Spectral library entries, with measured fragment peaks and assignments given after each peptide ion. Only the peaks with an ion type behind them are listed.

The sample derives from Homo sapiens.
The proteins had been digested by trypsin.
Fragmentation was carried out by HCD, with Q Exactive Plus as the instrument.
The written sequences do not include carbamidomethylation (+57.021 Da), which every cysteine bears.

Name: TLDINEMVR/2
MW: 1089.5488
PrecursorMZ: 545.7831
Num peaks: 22
158.0927 74 y(1)-NH3
175.1190 305 y(1)
187.1442 999 a(2)
197.1287 54 b(2)-H2O
201.1233 136 internal-LD-CO
215.1391 154 b(2)
216.0980 34 internal-NE-CO
229.1190 56 internal-LD
244.0927 122 internal-NE
257.1607 49 y(2)-NH3
330.1652 102 b(3)
343.1600 44 internal-DIN
375.1329 42 internal-NEM
388.1998 38 y(3)-NH3
405.2277 79 y(3)
472.2064 56 internal-DINE
534.2704 40 y(4)
631.2858 45 y(5)-NH3
648.3138 178 y(5)
761.3961 194 y(6)
859.4031 38 y(7)-NH3
876.4252 474 y(7)
Assignment confidence: confident